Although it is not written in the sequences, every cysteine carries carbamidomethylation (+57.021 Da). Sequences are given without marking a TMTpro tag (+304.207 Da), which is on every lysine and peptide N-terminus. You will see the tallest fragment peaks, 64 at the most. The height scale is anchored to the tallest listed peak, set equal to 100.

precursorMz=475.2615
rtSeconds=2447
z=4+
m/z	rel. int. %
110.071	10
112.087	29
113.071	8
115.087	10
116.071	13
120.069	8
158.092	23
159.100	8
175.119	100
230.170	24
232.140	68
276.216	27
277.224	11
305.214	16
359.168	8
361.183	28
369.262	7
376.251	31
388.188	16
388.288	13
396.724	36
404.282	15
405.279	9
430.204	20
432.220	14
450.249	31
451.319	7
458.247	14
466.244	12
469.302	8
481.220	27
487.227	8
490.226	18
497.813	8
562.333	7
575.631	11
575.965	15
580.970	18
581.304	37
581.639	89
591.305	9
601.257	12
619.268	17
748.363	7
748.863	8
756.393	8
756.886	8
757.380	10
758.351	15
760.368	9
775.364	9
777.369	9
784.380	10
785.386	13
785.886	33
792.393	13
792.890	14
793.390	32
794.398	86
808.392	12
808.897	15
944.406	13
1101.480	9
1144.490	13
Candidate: KAEGEREEEGR
Certainty: confident, 99%
Next best: none in contention
Modified residues: only the fixed ones
Chemical formula: C66[13C]14H134N20[15N]4O28
Theoretical neutral mass: 1897.0150 Da
Precursor error: +1.0 ppm
Share of listed intensity explained: 34%
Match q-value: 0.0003
From protein: Microtubule-associated protein 1A (MAP1A, P78559)
Position in protein: 1911-1921
Organism: Homo sapiens
Measured neutral mass: 1897.017 Da
Fragment matches:
112.087,imm. R-NH3
158.092,y1-NH3
175.119,y1
232.140,y2
305.214,intact tag
361.183,y3
369.262,b1^2
388.188,y6^2
469.302,b3^2
481.220,y8^2
490.226,y4
497.813,b4^2
562.333,b5^2
601.257,y5-H2O
619.268,y5
775.364,y6
944.406,y8-NH3
1144.490,y10-NH3

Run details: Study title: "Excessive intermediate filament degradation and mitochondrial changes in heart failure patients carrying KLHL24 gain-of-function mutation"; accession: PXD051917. Sample: Homo sapiens. The digest was prepared with trypsin. Instrument: Orbitrap Exploris 480 (fragmentation by HCD).